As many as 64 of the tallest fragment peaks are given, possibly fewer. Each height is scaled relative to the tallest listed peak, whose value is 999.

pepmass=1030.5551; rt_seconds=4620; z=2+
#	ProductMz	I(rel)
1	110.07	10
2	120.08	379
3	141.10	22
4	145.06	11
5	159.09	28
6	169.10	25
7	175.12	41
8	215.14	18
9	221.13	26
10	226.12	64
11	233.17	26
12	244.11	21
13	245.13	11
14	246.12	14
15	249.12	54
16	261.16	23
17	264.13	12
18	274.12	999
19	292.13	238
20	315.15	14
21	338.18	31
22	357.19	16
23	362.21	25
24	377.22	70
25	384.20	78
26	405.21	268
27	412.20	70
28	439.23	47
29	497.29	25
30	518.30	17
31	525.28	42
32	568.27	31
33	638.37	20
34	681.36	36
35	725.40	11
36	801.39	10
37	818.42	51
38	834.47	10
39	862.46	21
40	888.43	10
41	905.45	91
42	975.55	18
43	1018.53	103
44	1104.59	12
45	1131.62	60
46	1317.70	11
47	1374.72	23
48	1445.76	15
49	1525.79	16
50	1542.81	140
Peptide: (carb)-TFLLPAGWILSHLETYR
Confidence: near certain
Mods: carbamylation on the N-terminus; Chemical formula: C98H146N24O25; Monoisotopic mass: 2059.0891 Da; Error: +3.2 ppm; Explained intensity: 91%; Bonds covered: 16 of 16; Protein match: Cytochrome c oxidase subunit 8A, mitochondrial (COX8A, P10176); Protein positions: 50-66
Fragment assignments:
- 175.12: y1
- 338.18: y2
- 439.23: y3
- 568.27: y4
- 681.36: y5
- 818.42: y6
- 905.45: y7
- 1018.53: y8
- 1131.62: y9
- 1317.70: y10
- 1374.72: y11
- 1445.76: y12
- 1542.81: y13
- 145.06: b1
- 292.13: b2
- 405.21: b3
- 518.30: b4
- 801.39: y6-NH3
- 888.43: y7-NH3
- 1525.79: y13-NH3
- 274.12: b2-H2O
- 725.40: b7-H2O
- 264.13: a2
- 377.22: a3
- 141.10: int PA-CO
- 169.10: int PA
- 226.12: int PAG
- 233.17: int FL-CO
- 244.11: int GW
- 261.16: int FL
- 315.15: int AGW
- 357.19: int GWI
- 412.20: int PAGW
- 525.28: int PAGWI
- 638.37: int PAGWIL
- 110.07: H immonium
- 120.08: F immonium
- 159.09: W immonium

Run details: The material is from Homo sapiens. Conditions of this sample: clinical group: histologically normal; time: adult; material: monocytes; extract: basic reversed-phase peptide fractionation; method: basic reversed-phase fractionation, LTQ Orbitrap Velos; fraction: 04. The data were collected using HCD fragmentation.